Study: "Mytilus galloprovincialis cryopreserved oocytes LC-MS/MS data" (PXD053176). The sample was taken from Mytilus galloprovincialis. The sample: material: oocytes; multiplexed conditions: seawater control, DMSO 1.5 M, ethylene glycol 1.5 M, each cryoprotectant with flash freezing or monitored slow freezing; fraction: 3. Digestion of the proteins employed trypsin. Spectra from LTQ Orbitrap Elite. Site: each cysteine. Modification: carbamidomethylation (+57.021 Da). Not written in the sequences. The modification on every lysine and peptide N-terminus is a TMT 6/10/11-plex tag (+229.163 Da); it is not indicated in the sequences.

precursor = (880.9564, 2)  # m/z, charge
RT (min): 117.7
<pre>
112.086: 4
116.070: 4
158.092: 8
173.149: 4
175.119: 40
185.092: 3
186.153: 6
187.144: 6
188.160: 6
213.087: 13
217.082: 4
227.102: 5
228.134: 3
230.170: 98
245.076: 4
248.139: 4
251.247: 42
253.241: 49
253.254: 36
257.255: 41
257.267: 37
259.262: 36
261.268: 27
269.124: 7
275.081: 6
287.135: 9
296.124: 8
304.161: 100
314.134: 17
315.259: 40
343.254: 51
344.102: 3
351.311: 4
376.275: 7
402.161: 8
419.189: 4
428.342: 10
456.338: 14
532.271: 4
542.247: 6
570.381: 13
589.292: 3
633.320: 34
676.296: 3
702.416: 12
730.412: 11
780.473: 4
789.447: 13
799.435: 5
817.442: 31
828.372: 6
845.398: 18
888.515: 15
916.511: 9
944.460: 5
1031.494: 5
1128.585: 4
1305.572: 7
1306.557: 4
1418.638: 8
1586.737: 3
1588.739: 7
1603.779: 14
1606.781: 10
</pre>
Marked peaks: 304.161 = y2+; 230.170 = tag ion; 343.254 = b1+; 175.119 = y1+; 315.259 = a1+; 633.320 = y5+; 817.442 = b5+; 845.398 = y7+; 314.134 = internal PDT; 888.515 = a6+; 456.338 = b2+; 789.447 = a5+; 213.087 = internal PD; 570.381 = b3+; 702.416 = a4+; 730.412 = b4+; 428.342 = a2+; 916.511 = b6+; 287.135 = y2-NH3+; 402.161 = y3-NH3+; 158.092 = y1-NH3+; 296.124 = internal PDT-H2O; 1305.572 = y11+; 275.081 = internal NC; 828.372 = y7-NH3+; 542.247 = internal PDTID; 799.435 = b5-H2O+; 1031.494 = y9+; 944.460 = y8+; 532.271 = y4+; 419.189 = y3+; 245.076 = internal DE; 1128.585 = b8+; 112.086 = Imm-R-NH3; 217.082 = internal DT; 185.092 = internal PD-CO; 228.134 = internal IN
Call: LINCSVPDTIDER
Estimated probability: 99%
Monoisotopic mass: 1759.8977 Da
Cleavages seen: 11 of 12
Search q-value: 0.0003
Protein's organism: Mytilus galloprovincialis
Observed mass: 1759.898 Da